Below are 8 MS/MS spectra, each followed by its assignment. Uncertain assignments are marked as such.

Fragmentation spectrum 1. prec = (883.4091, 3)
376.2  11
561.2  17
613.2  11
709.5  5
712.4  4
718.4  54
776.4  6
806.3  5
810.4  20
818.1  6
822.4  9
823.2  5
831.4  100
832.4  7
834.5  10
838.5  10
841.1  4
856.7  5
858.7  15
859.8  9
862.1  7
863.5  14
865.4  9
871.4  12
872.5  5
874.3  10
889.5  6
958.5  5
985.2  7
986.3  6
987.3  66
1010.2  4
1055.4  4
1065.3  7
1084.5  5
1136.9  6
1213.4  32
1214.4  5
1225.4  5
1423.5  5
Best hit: (+229.16)-SSS(+79.97)TSDIPEPLC(+57.02)SDSSQGQK(+229.16), 30%; (+229.16)-SS(+79.97)STSDIPEPLC(+57.02)SDSSQGQK(+229.16), 30%; (+229.16)-SSSTS(+79.97)DIPEPLC(+57.02)SDSSQGQK(+229.16), 20%; (+229.16)-SSST(+79.97)SDIPEPLC(+57.02)SDSSQGQK(+229.16), 15%
The doubt is over which residue is modified.
From protein: Ral GTPase-activating protein subunit alpha-2 (RALGAPA2, Q2PPJ7); Residues: 764-783
Identified fragments, taking the likeliest candidate: 376.2: y1; 561.2: y3; 613.2: y9^2; 709.5: y11-H2O^2; 712.4: b11^2; 718.4: y11^2; 822.4: y13-H2O^2; 831.4: y13^2; 863.5: y6; 874.3: b6; 889.5: b7-H3PO4; 987.3: b7; 1065.3: y8; 1084.5: b8; 1136.9: b19^2; 1213.4: b9; 1214.4: b9 M+1; 1225.4: y9; 1423.5: b11

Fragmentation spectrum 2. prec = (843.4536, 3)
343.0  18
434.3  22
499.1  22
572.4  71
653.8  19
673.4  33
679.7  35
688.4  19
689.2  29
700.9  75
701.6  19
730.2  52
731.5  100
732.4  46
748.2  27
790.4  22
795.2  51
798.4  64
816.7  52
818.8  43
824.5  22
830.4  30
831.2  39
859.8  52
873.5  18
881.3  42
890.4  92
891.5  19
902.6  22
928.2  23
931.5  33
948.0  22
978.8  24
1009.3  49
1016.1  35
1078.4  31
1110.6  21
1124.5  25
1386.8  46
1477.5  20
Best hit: (+229.16)-LVGT(+79.97)PNPSTPLPNTVPQFIAR, 60%; (+229.16)-LVGTPNPST(+79.97)PLPNTVPQFIAR, 20%; (+229.16)-LVGTPNPSTPLPNT(+79.97)VPQFIAR, 10%; (+229.16)-LVGTPNPS(+79.97)TPLPNTVPQFIAR, 5%
The doubt is over which residue is modified.
From protein: RNA-binding protein with multiple splicing (RBPMS, Q93062); Residues: 110-130
Identified fragments, taking the likeliest candidate: 343.0: b1; 499.1: b3; 731.5: y6; 732.4: y6 M+1; 790.4: b13-H2O^2; 830.4: y7; 873.5: b6-H2O; 890.4: b15-H2O^2 or b7-H3PO4; 931.5: y8; 948.0: b16^2; 1386.8: b11

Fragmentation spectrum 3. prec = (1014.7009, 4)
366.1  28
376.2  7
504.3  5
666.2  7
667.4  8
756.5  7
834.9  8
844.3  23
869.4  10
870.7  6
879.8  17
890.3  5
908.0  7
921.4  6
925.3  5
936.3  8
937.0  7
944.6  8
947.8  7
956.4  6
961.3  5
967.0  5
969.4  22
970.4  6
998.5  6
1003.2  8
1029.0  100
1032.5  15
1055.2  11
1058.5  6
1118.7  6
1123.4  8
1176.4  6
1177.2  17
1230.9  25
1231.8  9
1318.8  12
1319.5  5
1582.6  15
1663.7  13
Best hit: unidentified

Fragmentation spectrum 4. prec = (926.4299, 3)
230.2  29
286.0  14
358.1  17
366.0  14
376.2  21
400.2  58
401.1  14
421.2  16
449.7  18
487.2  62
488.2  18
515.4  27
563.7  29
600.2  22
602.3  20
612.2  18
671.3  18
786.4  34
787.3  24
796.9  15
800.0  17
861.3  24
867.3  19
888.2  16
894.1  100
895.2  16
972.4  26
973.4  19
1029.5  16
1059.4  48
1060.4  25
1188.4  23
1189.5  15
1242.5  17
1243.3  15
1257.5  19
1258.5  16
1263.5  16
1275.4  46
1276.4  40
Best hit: (+229.16)-ATLSS(+79.97)TSGLDLM(+15.99)SESGEGEISPQR, 45%; (+229.16)-ATLSSTS(+79.97)GLDLM(+15.99)SESGEGEISPQR, 30%; (+229.16)-ATLSST(+79.97)SGLDLM(+15.99)SESGEGEISPQR, 15%; (+229.16)-ATLS(+79.97)STSGLDLM(+15.99)SESGEGEISPQR, 5%
The doubt is over which residue is modified.
From protein: LIM domain only protein 7 (LMO7, Q8WWI1); Residues: 1006-1029
Identified fragments, taking the likeliest candidate: 286.0: y2-NH3; 400.2: y3; 401.1: y3 M+1; 487.2: y4; 488.2: y4 M+1; 515.4: b3; 600.2: y5; 602.3: b4; 671.3: b5-H3PO4; 786.4: y7; 894.1: parent-H3PO4^3; 972.4: y9; 973.4: y9 M+1; 1029.5: b9-H3PO4; 1059.4: y10; 1060.4: y10 M+1; 1188.4: y11 or y22^2; 1242.5: b10; 1257.5: b11-H3PO4 or y12-H2O; 1275.4: y12; 1276.4: y12 M+1

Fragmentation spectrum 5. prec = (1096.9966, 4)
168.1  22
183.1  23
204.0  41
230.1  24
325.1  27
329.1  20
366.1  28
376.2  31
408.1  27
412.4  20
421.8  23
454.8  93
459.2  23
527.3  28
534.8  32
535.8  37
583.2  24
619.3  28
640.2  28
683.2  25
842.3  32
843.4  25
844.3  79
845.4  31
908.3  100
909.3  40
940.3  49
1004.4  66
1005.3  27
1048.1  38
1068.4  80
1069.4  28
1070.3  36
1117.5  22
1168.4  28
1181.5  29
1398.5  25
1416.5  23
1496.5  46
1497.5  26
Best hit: unidentified

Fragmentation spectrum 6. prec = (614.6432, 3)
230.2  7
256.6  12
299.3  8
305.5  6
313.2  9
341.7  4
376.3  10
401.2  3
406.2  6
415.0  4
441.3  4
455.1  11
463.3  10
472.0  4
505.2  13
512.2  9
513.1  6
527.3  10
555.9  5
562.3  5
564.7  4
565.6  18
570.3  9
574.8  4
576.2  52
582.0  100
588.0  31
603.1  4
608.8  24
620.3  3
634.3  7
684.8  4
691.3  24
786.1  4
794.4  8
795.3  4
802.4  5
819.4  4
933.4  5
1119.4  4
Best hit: (+229.16)-RGS(+79.97)IGENQGEEK(+229.16), 99%
Mass error: -0.5 ppm
Identified fragments: 256.6: b3-H3PO4^2; 305.5: b3^2; 313.2: b4-H3PO4^2; 341.7: b5-H3PO4^2; 376.3: y1; 406.2: b6-H3PO4^2; 455.1: b6^2; 463.3: b7-H3PO4^2; 505.2: y2; 512.2: b7^2 or b3-H3PO4; 527.3: b8-H3PO4^2; 555.9: b9-H3PO4^2; 576.2: b8^2; 582.0: parent-H3PO4^3; 608.8: parent-H2O^3; 620.3: b10-H3PO4^2; 634.3: y3; 684.8: b11-H3PO4^2; 691.3: y4; 802.4: y5-NH3; 819.4: y5; 933.4: y6; 1119.4: y8

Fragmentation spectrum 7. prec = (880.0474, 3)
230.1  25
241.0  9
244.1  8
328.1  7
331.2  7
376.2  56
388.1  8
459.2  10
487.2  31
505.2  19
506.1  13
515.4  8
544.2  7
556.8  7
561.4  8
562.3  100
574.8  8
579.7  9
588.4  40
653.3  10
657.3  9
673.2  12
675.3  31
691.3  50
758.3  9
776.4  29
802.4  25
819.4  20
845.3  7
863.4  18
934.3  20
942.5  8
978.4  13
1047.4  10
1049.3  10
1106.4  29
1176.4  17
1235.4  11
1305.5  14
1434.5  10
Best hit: (+229.16)-TGVTSTSDS(+79.97)EEEGDDQEGEK(+229.16), 98%
Mass error: -0.6 ppm; From protein: PC4 and SFRS1-interacting protein (PSIP1, O75475); Residues: 267-286
Identified fragments: 244.1: b3^2 or y2-H2O^2; 331.2: b1; 376.2: y1; 388.1: b2; 459.2: a3; 487.2: b3; 505.2: y2; 544.2: y3-H2O; 562.3: y3; 588.4: b4; 653.3: b11-H3PO4^2; 657.3: b5-H2O; 673.2: y4-H2O; 675.3: b5; 691.3: y4; 776.4: b6; 802.4: y5-NH3; 819.4: y5; 845.3: b7-H2O; 863.4: b7; 934.3: y6; 978.4: b8; 1047.4: b9-H3PO4; 1049.3: y7; 1106.4: y8; 1176.4: b10-H3PO4; 1235.4: y9; 1305.5: b11-H3PO4; 1434.5: b12-H3PO4

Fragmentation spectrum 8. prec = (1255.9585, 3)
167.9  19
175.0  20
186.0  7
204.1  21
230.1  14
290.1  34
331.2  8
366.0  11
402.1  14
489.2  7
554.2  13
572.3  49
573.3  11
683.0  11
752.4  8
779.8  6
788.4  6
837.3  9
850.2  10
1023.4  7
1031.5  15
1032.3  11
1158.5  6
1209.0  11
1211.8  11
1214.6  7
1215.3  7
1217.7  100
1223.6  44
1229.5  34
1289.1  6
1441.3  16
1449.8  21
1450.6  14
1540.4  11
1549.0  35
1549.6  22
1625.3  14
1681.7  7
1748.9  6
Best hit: unknown

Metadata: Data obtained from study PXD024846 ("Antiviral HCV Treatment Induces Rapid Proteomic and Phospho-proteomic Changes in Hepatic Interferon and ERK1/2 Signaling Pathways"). The biological material was derived from Homo sapiens. For these measurements the instrument was Orbitrap Fusion. Fragments were measured at unit resolution, so match them within 0.5 m/z.